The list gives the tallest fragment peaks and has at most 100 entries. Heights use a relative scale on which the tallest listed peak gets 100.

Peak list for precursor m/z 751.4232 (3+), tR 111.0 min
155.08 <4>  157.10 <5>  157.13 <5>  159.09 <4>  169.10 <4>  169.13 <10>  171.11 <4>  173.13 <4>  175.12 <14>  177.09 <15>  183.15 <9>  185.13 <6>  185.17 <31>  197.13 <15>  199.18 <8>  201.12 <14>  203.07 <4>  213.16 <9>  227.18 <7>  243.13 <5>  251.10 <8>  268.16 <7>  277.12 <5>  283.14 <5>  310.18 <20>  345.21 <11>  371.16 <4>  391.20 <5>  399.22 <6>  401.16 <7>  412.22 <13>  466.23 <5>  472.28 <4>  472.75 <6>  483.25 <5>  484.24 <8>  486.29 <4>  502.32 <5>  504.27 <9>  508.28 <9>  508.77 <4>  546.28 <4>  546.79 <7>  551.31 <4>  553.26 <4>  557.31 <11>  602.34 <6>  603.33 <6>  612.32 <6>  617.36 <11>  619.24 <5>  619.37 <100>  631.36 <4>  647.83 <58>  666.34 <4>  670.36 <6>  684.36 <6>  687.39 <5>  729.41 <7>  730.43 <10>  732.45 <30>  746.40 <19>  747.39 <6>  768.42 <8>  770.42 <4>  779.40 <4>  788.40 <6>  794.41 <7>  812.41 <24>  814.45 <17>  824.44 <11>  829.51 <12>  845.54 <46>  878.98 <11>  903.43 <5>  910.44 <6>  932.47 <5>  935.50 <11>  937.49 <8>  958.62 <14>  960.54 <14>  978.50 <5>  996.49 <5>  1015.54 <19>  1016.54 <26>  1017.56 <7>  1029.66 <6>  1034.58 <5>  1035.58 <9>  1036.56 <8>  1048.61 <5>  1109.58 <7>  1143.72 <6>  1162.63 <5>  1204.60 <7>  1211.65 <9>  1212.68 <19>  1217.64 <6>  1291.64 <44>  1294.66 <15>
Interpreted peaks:
| m/z | ion |
|---|---|
| 619.37 | y5+ |
| 845.54 | y7+ |
| 732.45 | y6+ |
| 812.41 | b8+ |
| 310.18 | y5++ |
| 1294.66 | b13+ |
| 175.12 | y1+ |
| 958.62 | y8+ |
| 412.22 | PSLN internal |
| 484.24 | b5+ |
| 1109.58 | b11+ |
| 794.41 | b8-H2O+ |
| 1029.66 | y9+ |
| 684.36 | b7+ |
| 602.34 | y5-NH3+ |
| 1143.72 | y10+ |
| 157.10 | a2+ |
| 978.50 | b10-H2O+ |
| 466.23 | b5-H2O+ |
| 996.49 | b10+ |
| 483.25 | PSLNA internal |
| 553.26 | b6-H2O+ |
| 666.34 | b7-H2O+ |
| 371.16 | b4+ |
Candidate: SPGELSIQPSLNAILIPPHLR
P(correct): 98%
Mods: none
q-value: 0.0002
Precursor neutral mass: 2251.248 Da
Stretches of unproven order: S1-E4, S6-I7, P9-S10, P17-L20

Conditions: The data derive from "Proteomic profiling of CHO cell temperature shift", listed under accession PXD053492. This one is from Cricetulus griseus. Proteins were proteolysed with trypsin. Precursors were fragmented using HCD; instrument: Orbitrap Eclipse.